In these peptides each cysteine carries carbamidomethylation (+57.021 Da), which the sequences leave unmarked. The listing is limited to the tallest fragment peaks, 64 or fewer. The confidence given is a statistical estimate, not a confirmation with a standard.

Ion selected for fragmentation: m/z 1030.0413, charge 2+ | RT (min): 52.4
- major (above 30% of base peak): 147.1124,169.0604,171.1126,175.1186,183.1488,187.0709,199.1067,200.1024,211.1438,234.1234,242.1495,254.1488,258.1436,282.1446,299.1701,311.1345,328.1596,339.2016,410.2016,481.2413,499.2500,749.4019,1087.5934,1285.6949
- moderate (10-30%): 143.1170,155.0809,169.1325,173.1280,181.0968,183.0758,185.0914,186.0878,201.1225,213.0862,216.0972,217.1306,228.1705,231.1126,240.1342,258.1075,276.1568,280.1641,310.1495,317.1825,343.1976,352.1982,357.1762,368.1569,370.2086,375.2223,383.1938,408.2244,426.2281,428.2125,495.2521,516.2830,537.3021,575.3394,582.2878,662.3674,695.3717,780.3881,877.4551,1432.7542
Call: EGLQAQFPTPLQSSSIVEK (very high, 99%)
PTMs: none
Chemical formula: C91H147N23O31
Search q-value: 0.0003
Measured neutral mass: 2058.068 Da
Ions assigned: 147.11 is y1, 276.16 is y2, 375.22 is y3, 575.34 is y5, 662.37 is y6, 749.40 is y7, 877.46 is y8, 1087.59 is y10, 1285.69 is y12, 1432.75 is y13, 187.07 is b2, 428.21 is b4, 499.25 is b5, 258.14 is y2-18, 169.06 is b2-18, 282.14 is b3-18, 410.20 is b4-18, 481.24 is b5-18, 299.17 is int. GLQ, 328.16 is int. QAQ, 339.20 is int. PLQ, 370.21 is int. GLQA, 537.30 is int. PTPLQ

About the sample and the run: The digest was prepared with trypsin. Method used for fragmentation: HCD.